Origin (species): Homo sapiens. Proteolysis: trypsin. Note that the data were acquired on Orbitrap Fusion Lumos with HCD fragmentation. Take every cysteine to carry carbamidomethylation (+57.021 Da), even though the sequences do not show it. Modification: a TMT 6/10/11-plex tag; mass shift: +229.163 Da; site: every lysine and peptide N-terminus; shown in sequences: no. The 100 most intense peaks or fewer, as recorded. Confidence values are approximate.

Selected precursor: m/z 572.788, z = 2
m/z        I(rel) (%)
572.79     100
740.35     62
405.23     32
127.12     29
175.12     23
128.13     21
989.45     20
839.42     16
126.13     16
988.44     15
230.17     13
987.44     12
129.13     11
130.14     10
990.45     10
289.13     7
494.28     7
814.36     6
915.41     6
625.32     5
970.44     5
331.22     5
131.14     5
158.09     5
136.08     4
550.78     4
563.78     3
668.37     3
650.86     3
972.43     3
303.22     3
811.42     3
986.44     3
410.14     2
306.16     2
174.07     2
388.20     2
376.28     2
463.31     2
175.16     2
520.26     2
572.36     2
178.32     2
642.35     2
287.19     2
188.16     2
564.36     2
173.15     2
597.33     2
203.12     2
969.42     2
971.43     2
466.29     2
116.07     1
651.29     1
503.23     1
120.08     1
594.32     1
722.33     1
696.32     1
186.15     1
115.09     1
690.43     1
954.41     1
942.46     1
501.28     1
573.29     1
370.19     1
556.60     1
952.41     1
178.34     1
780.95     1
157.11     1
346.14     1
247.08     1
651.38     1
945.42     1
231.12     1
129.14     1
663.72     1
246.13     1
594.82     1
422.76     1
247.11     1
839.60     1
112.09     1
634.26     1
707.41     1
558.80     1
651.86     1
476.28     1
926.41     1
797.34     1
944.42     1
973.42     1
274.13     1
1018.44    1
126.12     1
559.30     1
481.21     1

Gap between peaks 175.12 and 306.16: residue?
The gap amounts to 131.04; the matching residue is methionine (M) at residue mass 131.04.

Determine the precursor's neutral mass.
1143.561 Da; that is (m/z − 1.00728) times 2.

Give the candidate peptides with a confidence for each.
TYMDVMR (99%)

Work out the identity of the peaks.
[(112.09, "immonium R-NH3"), (126.12, "tag reporter"), (126.13, "tag reporter"), (127.12, "tag reporter"), (128.13, "tag reporter"), (129.13, "tag reporter"), (129.14, "tag reporter"), (130.14, "tag reporter"), (131.14, "tag reporter"), (136.08, "immonium Y"), (157.11, "y1-H2O"), (158.09, "y1-NH3"), (175.12, "y1"), (203.12, "int. VM-CO"), (230.17, "cleaved tag"), (231.12, "int. VM"), (289.13, "y2-NH3"), (303.22, "a1"), (306.16, "y2"), (331.22, "b1"), (346.14, "int. MDV"), (388.20, "y3-NH3"), (405.23, "y3"), (410.14, "int. YMD"), (466.29, "a2"), (494.28, "b2"), (503.23, "y4-NH3"), (520.26, "y4"), (563.78, "parent-H2O^2"), (572.79, "parent^2"), (573.29, "parent^2 M+1"), (597.33, "a3"), (625.32, "b3"), (634.26, "y5-NH3"), (651.29, "y5"), (722.33, "b4-H2O"), (740.35, "b4"), (797.34, "y6-NH3"), (811.42, "a5"), (814.36, "y6"), (839.42, "b5")]